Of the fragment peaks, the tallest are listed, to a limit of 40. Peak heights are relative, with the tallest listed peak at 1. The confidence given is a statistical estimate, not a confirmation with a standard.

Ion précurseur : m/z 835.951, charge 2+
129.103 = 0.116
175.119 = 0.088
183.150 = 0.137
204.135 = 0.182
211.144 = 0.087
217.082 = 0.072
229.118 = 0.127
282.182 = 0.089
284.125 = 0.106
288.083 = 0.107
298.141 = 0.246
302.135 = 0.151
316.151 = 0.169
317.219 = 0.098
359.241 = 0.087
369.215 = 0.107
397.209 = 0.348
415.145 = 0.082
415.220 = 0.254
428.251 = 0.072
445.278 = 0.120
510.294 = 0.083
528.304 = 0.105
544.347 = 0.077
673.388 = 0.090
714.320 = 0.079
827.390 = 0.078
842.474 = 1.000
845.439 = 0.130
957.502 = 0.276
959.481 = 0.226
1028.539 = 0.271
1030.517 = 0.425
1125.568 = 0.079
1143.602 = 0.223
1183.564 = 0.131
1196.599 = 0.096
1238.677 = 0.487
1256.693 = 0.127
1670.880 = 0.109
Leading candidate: IDSVLLANGDEVQIGK
Certainty: 99%
Modified residues: none | Calculated mass: 1669.8887 Da | Share of listed intensity explained: 57% | Cleavages seen: 12 of 15 | From protein: Glycogen accumulation regulator GarA (garA, A0ABY3ZBN6) | Observed mass: 1669.887 Da
Annotation: 204.135 is y2; 317.219 is y3; 445.278 is y4; 544.347 is y5; 673.388 is y6; 845.439 is y8; 959.481 is y9; 1030.517 is y10; 1143.602 is y11; 1256.693 is y12; 229.118 is b2; 316.151 is b3; 415.220 is b4; 528.304 is b5; 129.103 is y1-18; 428.251 is y4-17; 1238.677 is y12-18; 298.141 is b3-18; 397.209 is b4-18; 510.294 is b5-18; 284.125 is int DSV-18; 302.135 is int DSV

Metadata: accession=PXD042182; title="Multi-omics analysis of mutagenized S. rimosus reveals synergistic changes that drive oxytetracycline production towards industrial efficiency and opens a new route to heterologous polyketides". The sample was sourced from Streptomyces rimosus subsp. rimosus. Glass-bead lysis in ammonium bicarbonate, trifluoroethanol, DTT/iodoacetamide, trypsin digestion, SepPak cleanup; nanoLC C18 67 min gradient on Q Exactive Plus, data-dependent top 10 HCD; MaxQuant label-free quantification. Sample details: material: cells. Proteolysis: trypsin. Processing: isotope clusters collapsed and converted to charge 1; other peaks left as measured.